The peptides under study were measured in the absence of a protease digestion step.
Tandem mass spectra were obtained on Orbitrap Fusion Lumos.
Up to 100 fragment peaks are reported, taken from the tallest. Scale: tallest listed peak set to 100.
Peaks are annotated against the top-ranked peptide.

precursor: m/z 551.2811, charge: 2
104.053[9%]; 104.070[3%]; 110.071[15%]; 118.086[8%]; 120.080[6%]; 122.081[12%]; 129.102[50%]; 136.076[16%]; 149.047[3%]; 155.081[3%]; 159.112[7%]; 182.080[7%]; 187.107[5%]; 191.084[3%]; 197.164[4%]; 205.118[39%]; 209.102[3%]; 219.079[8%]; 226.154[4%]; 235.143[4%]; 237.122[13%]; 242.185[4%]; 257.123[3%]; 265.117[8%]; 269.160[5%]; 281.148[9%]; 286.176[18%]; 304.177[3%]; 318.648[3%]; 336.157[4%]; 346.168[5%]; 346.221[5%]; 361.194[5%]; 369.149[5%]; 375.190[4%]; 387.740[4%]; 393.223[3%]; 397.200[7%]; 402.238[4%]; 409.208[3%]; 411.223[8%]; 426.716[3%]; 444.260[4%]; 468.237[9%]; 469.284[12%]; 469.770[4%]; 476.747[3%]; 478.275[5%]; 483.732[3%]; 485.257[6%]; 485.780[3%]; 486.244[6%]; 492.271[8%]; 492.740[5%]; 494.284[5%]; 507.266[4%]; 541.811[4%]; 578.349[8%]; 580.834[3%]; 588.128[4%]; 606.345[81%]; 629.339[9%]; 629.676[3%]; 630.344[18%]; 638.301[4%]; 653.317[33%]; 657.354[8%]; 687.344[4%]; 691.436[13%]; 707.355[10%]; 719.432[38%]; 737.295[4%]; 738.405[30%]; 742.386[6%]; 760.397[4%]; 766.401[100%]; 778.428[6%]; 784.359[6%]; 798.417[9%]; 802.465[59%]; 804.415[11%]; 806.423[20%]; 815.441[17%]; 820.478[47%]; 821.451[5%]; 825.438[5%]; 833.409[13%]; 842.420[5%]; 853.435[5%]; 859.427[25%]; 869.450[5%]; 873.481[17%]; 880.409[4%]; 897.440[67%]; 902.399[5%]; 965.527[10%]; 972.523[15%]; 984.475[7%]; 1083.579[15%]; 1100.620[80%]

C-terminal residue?
V = valine.

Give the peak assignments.
104.053 imm. M | 110.071 imm. H | 118.086 y1 | 187.107 y2-H2O | 205.118 y2 | 257.123 int(AGQ) | 318.648 b6-NH3++ | 336.157 y3 | 375.190 b7-NH3++ | 397.200 b3 | 468.237 b4 | 483.732 b9-H2O++ | 492.740 b9++ | 653.317 b6 | 687.344 y7-H2O | 738.405 a7 | 766.401 b7 | 842.420 y8 | 869.450 a8 | 880.409 b8-NH3 | 897.440 b8 | 984.475 b9

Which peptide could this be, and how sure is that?
KMHAGQLMSV
Match probability: 99%